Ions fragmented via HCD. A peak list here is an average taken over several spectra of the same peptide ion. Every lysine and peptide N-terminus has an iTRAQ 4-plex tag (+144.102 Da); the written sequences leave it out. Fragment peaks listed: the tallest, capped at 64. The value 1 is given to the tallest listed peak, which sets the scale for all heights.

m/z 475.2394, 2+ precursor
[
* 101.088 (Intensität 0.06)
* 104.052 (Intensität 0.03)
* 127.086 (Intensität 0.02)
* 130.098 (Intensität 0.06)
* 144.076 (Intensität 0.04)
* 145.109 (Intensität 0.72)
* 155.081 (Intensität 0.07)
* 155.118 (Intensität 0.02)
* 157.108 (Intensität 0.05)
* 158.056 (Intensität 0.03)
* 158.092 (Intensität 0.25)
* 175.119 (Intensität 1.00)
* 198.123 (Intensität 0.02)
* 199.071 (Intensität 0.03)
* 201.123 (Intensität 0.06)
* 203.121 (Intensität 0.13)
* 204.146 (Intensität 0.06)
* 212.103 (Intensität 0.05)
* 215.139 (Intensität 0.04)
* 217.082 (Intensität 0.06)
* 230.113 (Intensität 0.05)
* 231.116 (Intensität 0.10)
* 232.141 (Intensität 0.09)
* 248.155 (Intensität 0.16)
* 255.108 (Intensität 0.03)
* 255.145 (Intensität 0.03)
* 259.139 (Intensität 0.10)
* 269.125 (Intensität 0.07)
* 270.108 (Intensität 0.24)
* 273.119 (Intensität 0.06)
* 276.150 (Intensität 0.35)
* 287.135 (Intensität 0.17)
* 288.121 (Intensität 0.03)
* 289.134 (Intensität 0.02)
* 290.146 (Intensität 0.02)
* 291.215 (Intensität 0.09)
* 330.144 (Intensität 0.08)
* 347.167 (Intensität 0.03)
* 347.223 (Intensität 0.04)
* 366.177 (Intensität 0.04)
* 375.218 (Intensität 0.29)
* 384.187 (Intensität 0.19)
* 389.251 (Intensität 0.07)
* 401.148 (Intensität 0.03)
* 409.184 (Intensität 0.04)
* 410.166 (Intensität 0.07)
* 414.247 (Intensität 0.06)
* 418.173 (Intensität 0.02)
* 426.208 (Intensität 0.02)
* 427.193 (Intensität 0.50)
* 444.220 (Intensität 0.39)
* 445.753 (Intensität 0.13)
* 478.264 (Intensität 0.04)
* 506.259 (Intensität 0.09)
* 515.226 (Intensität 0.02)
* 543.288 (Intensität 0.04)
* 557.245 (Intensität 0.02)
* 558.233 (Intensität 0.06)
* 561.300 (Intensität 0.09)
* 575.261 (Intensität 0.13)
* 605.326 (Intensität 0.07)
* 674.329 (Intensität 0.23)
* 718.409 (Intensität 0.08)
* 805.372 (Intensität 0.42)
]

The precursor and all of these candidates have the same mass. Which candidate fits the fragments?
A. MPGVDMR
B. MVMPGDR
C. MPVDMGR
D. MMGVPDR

Option B.

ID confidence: 99%
Ions assigned:
- M immonium, 104.05
- int. PG-CO, 127.09
- tag ion, 145.11
- int. PG, 155.08
- y1-H2O, 157.11
- y1-NH3, 158.09
- y1, 175.12
- int. VM-CO, 203.12
- int. VM, 231.12
- a1, 248.16
- int. PGD, 270.11
- y2-NH3, 273.12
- b1, 276.15
- y2, 290.15
- y3-NH3, 330.14
- y3, 347.17
- a2, 347.22
- b2, 375.22
- int. MPGD, 401.15
- y4-H2O, 426.21
- y4-NH3, 427.19
- y4, 444.22
- a3, 478.26
- b3, 506.26
- y5-H2O, 557.25
- y5-NH3, 558.23
- y5, 575.26
- y6, 674.33